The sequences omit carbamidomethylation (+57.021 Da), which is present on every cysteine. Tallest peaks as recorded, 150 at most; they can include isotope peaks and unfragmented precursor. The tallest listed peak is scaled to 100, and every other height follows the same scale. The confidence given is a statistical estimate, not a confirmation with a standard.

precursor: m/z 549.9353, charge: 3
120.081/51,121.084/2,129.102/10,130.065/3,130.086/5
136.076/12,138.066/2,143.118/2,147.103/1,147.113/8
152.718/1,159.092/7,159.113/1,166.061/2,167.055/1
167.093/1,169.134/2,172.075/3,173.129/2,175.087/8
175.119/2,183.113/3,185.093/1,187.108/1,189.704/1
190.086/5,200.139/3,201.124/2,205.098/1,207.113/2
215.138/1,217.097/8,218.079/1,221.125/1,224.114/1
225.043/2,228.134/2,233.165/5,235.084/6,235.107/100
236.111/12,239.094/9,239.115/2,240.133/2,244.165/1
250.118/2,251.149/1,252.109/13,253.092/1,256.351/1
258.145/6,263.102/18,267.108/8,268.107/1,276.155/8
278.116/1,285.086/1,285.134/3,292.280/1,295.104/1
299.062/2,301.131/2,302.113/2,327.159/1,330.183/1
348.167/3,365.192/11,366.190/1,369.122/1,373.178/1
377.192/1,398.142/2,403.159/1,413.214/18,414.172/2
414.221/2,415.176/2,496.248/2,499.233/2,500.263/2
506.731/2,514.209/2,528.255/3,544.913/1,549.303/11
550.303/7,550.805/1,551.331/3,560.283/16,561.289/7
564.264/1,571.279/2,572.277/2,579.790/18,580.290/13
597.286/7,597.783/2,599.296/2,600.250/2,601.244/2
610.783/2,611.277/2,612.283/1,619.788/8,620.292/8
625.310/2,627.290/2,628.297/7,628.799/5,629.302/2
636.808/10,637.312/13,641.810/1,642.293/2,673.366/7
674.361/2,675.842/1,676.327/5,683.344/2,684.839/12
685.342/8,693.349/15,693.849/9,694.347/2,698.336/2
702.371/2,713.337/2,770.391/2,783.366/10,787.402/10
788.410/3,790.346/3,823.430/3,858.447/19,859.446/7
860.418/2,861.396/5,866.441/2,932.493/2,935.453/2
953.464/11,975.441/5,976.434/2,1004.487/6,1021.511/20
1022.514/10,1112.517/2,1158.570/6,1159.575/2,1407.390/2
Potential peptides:
#1 DFINHYANLFHEK (firm)
Modified residues: none
Chemical formula: C77H106N20O21
Precursor error: -0.0 ppm
Intensity explained: 69%
Protein match: Cytoplasmic dynein 1 heavy chain 1 (DYNC1H1, Q14204)
Residues: 3178-3190
Organism: Homo sapiens
Measured neutral mass: 1646.784 Da
Assignments: 120.081 immonium F, 121.084 immonium F+i, 129.102 y1-H2O, 130.086 y1-NH3, 136.076 immonium Y, 147.113 y1, 200.139 internal IN-CO, 207.113 y3²⁺, 224.114 internal NH-CO, 228.134 internal IN, 235.107 a2, 236.111 a2+i, 239.115 internal HE-CO, 252.109 internal NH, 258.145 y2-H2O, 263.102 b2, 267.108 internal HE, 276.155 y2, 285.134 internal FH, 301.131 internal HY, 365.192 internal INH, 413.214 y3, 414.221 y3+i, 415.176 internal NHY, 528.255 internal INHY, 560.283 y4, 561.289 y4+i, 571.279 y9-NH3²⁺, 579.790 y9²⁺, 580.290 y9²⁺+i, 599.296 a5, 627.290 b5, 628.297 y10-NH3²⁺, 628.799 y10-NH3²⁺+i, 629.302 y10-NH3²⁺+2i, 636.808 y10²⁺, 637.312 y10²⁺+i, 673.366 y5, 684.839 y11-NH3²⁺, 685.342 y11-NH3²⁺+i, 693.349 y11²⁺, 693.849 y11²⁺+i, 694.347 y11²⁺+2i, 770.391 y6-NH3, 787.402 y6, 788.410 y6+i, 790.346 b6, 858.447 y7, 859.446 y7+i, 861.396 b7, 975.441 b8, 1004.487 y8-NH3, 1021.511 y8, 1022.514 y8+i, 1158.570 y9, 1159.575 y9+i

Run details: The sample derives from Homo sapiens. Method used for fragmentation: HCD.